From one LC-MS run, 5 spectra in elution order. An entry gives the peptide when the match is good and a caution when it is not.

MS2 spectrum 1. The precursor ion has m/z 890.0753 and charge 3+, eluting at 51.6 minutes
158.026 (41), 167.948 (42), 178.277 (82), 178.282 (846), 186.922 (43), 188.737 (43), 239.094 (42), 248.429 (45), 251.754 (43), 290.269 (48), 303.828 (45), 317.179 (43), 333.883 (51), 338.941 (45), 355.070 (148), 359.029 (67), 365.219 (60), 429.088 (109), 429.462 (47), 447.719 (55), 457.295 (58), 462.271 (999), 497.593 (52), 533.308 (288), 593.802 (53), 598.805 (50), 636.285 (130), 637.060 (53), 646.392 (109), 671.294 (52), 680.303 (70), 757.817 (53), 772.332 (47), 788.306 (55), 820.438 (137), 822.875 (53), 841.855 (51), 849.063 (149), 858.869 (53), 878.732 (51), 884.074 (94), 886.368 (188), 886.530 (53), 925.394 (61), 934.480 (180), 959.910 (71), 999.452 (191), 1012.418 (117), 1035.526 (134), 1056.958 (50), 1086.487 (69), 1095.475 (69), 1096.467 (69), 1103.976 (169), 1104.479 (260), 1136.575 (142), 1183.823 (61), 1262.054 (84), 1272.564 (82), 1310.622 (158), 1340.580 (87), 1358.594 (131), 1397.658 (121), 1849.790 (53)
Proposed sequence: YDAANHDVISNASC[+71.0371]TTNC[+71.0371]LAPFAK
Posterior probability: 90%
Also possible: none
Fragment assignments: 365.22: y3 | 462.27: y4 | 533.31: y5 | 636.29: b12 2+ | 646.39: y6 | 671.29: b13-NH3 2+ | 757.82: b14-H2O 2+ | 820.44: y7 | 858.87: b16-H2O 2+ | 884.07: precursor-H2O 3+ | 886.37: b8 | 934.48: y8 | 999.45: b9 | 1035.53: y9 | 1086.49: b10 | 1103.98: b20 2+ | 1104.48: b20 2+ iso1 | 1136.58: y10 | 1310.62: y11 | 1340.58: b13-H2O | 1358.59: b13 | 1397.66: y12

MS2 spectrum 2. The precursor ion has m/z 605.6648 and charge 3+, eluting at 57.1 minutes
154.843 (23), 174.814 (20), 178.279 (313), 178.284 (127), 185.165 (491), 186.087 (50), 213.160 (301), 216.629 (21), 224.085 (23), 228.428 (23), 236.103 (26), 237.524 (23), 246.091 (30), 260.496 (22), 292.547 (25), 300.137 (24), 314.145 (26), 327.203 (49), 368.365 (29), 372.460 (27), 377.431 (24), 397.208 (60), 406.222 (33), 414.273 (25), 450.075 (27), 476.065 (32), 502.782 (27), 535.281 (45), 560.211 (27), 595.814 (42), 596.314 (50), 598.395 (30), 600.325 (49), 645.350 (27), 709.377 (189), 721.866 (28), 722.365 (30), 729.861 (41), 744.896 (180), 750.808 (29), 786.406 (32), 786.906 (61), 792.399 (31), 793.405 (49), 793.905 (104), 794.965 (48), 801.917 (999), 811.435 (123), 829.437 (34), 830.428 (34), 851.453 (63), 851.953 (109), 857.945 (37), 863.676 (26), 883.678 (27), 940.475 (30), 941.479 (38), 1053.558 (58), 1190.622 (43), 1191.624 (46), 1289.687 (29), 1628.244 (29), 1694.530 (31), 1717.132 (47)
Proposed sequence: LVNAGAVHLEPFGIYSK
Posterior probability: 99%
Also possible: none
Modifications: none; Precursor error: -0.1 ppm; Intensity explained: 64%; Bond coverage: 10 of 16; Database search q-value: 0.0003
Fragment assignments: 185.17: a2 | 186.09: internal NA | 213.16: b2 | 314.15: internal NAGA | 327.20: b3 | 397.21: y3 | 406.22: y7 2+ | 502.78: b10 2+ | 595.81: y10 2+ | 596.31: y10 2+ iso1 | 645.35: y11 2+ | 709.38: y13 2+ | 744.90: y14 2+ | 793.41: y15-NH3 2+ | 801.92: y15 2+ | 811.44: y7 | 851.45: y16 2+ | 851.95: y16 2+ iso1 | 940.48: y8 | 1053.56: y9 | 1190.62: y10 | 1191.62: y10 iso1 | 1289.69: y11

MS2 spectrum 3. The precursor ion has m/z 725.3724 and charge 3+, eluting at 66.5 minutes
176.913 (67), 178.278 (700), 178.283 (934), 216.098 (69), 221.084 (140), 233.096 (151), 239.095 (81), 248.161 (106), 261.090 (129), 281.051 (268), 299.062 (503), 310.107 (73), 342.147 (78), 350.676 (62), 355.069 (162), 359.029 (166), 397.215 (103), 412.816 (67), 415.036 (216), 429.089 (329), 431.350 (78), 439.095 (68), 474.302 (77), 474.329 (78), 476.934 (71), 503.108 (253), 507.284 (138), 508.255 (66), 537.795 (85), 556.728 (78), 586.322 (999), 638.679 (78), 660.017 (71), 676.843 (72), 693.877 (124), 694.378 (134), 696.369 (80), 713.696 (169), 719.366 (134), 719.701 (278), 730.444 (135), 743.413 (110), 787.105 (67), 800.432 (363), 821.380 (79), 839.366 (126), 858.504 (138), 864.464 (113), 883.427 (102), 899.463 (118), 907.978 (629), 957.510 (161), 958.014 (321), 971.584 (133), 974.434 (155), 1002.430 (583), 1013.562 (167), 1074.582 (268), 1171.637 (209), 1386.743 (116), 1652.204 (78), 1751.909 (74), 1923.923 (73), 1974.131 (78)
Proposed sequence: EMVSQNVAALIQEEVKEEK
Posterior probability: 90%
Also possible: none
Modifications: none; Precursor error: +0.8 ppm; Intensity explained: 26%; Bond coverage: 6 of 18; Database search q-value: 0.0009
Fragment assignments: 233.10: a2 | 261.09: b2 | 342.15: b3-H2O | 638.68: y17 3+ | 693.88: y12 2+ | 694.38: y12 2+ iso1 | 719.37: precursor-H2O 3+ | 719.70: precursor-NH3 3+ | 743.41: y13 2+ | 800.43: y14 2+ | 864.46: y15 2+ | 899.46: y16-NH3 2+ | 907.98: y16 2+ | 957.51: y17 2+ | 958.01: y17 2+ iso1 | 1386.74: y12 | 1751.91: b16-H2O
Apparently also in the isolation window: KPVIISTYSTLLQQQILTK/3 at m/z 725.43, with 248.16: y2 | 474.33: y4 | 730.44: y6 | 858.50: y7 | 971.58: y8

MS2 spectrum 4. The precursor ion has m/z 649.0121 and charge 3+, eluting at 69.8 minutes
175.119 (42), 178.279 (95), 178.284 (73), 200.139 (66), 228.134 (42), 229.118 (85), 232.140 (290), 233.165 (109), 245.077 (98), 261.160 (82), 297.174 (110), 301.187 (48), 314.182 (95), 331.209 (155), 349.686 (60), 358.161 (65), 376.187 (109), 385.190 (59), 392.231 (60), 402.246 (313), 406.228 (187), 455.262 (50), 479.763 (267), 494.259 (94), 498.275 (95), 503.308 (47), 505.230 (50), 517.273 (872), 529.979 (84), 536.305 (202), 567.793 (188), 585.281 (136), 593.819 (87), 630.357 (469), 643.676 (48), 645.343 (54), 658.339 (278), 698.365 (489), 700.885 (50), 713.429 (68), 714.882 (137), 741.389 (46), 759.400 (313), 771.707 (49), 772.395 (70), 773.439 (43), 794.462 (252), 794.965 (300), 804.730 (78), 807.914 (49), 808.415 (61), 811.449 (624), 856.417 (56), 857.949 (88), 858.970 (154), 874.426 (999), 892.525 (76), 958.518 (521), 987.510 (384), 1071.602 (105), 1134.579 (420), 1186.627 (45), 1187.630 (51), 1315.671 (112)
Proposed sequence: KNAPC[+71.0371]LIFIDEIDAVGR
Posterior probability: 90%
Also possible: none
Fragment assignments: 175.12: y1 | 228.13: internal AVG | 229.12: internal ID | 232.14: y2 | 233.17: internal IF-CO | 245.08: internal DE | 261.16: internal IF | 314.18: b3 | 331.21: y3 | 349.69: b6 2+ | 358.16: internal IDE | 376.19: internal FID | 385.19: internal PC[+71.0371]L | 402.25: y4 | 406.23: b7 2+ | 479.76: b8 2+ | 494.26: y9 2+ | 498.28: internal PC[+71.0371]LI | 505.23: internal FIDE | 517.27: y5 | 536.31: b9 2+ | 567.79: y10 2+ | 585.28: b5 | 593.82: b10 2+ | 630.36: y6 | 645.34: internal PC[+71.0371]LIF | 658.34: b11 2+ | 698.37: b6 | 714.88: b12 2+ | 741.39: y7-H2O | 759.40: y7 | 772.40: b13 2+ | 807.91: b14 2+ | 808.42: b14 2+ iso1 | 811.45: b7 | 856.42: y8-H2O | 874.43: y8 | 958.52: b8 | 987.51: y9 | 1071.60: b9 | 1134.58: y10 | 1186.63: b10 | 1187.63: b10 iso1 | 1315.67: b11

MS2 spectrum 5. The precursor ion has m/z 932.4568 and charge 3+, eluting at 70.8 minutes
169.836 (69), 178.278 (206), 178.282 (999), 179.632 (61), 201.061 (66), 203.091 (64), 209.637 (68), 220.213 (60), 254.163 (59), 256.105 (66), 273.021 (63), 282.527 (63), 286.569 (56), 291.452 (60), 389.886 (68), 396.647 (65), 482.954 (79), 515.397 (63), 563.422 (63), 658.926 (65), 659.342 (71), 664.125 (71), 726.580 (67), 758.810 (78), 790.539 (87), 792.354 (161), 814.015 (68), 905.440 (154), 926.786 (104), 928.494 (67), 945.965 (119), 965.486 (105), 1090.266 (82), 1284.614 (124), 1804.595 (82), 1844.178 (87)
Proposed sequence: QVLFQDREPISYDDAIIGLGC[+71.0371]EDK
Posterior probability: 60%
Also possible: none
Fragment assignments: 792.35: y7 | 905.44: y8 | 926.79: precursor-NH3 3+ | 945.97: b16 2+ | 1284.61: y22 2+

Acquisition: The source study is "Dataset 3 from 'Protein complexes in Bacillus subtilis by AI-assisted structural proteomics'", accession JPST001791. Species sampled: Bacillus subtilis subsp. subtilis str. 168. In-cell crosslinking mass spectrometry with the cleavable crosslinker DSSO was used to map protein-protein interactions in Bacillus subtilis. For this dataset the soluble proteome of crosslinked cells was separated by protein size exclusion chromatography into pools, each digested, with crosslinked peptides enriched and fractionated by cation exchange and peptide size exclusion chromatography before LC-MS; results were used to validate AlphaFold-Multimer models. Cells crosslinked in suspension with DSSO, lysed; soluble proteome fractionated by protein SEC into pools; tryptic digestion; crosslinked peptides enriched by SCX and separated by peptide SEC; Orbitrap Fusion Lumos or Q Exactive HF LC-MS/MS. Recorded for this sample: strain: 168; material: cells, soluble proteome; treatment: in-cell crosslinking with DSSO; extract: crosslinked peptides enriched by cation exchange and size exclusion chromatography. Protease: trypsin. Measurements were performed with Orbitrap Fusion Lumos as the instrument.